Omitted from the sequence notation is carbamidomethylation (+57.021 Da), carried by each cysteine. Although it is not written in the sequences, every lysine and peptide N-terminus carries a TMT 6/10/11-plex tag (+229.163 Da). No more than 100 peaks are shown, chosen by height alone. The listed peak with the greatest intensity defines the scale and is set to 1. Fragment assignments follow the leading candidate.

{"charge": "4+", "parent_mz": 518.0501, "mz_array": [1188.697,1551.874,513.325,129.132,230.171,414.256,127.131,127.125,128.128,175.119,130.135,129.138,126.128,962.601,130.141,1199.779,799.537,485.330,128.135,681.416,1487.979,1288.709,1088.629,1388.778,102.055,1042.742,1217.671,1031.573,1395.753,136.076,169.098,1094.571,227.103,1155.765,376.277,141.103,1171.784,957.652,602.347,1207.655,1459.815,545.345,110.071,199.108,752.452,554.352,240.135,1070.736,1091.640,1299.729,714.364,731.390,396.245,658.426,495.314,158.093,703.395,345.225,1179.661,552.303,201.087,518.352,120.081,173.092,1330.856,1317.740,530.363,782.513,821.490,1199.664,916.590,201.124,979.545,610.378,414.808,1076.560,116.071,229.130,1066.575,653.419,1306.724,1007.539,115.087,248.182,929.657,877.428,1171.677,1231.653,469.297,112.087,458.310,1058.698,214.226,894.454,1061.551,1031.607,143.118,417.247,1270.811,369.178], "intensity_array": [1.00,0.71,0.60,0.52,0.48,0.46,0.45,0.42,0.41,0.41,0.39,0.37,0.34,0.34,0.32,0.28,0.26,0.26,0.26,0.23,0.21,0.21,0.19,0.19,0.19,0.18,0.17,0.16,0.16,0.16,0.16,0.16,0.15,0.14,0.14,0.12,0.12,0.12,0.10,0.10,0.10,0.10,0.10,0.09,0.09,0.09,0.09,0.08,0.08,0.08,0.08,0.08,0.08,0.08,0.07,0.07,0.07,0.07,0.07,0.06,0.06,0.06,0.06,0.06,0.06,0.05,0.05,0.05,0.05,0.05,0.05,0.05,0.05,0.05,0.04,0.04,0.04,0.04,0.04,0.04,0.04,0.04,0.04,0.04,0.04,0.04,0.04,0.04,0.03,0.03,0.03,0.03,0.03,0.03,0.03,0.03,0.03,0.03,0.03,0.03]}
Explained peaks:
102.06: immonium E
112.09: immonium R-NH3
126.13: reporter
127.13: reporter
127.13: reporter
128.13: reporter
128.14: reporter
129.13: reporter
129.14: reporter
130.14: reporter
130.14: reporter
136.08: immonium Y
141.10: internal PA-CO
158.09: y1-NH3
169.10: internal PA
173.09: internal AE-CO
175.12: y1
199.11: internal EP-CO
201.09: internal AE
227.10: internal EP
230.17: cleaved tag
240.14: internal PAA
345.23: y3
369.18: internal PAAE
396.25: b2-H2O
414.26: b2
485.33: a3
495.31: b3-H2O
513.33: b3
610.38: b4
653.42: a5
681.42: b5
752.45: b6
782.51: y5-NH3
799.54: y5
962.60: y6
1091.64: y7
1171.68: y8-NH3
1188.70: y8
1299.73: y9-H2O
1317.74: y9
1388.78: y10
1459.82: y11
Call: PSVPAAEPEYPKGIR
Est. probability: 99%
Alternatives: none in contention
PTMs: only the fixed ones
Precursor error: -0.5 ppm
Intensity explained: 65%
Bond coverage: 11 of 14
Protein: Adenylate kinase 2, mitochondrial (AK2, P54819)
Position in protein: 3-17
Species: Homo sapiens
Measured neutral mass: 2068.171 Da
Peptide ends: one end was not made by the enzyme

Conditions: The sample was taken from Homo sapiens. The sample: strain: iPSC line with NKX2-1 GFP and SFTPC tdTomato reporters; material: iPSC-derived alveolar epithelial type 2 cells; genotype: doxycycline-inducible KRAS G12D in AAVS1; extract: whole proteome; tmt mix: doxycycline vs vehicle. The protein sample was treated with trypsin for digestion. Instrument: Q Exactive HF-X. Processing: isotope clusters collapsed and converted to charge 1; other peaks left as measured.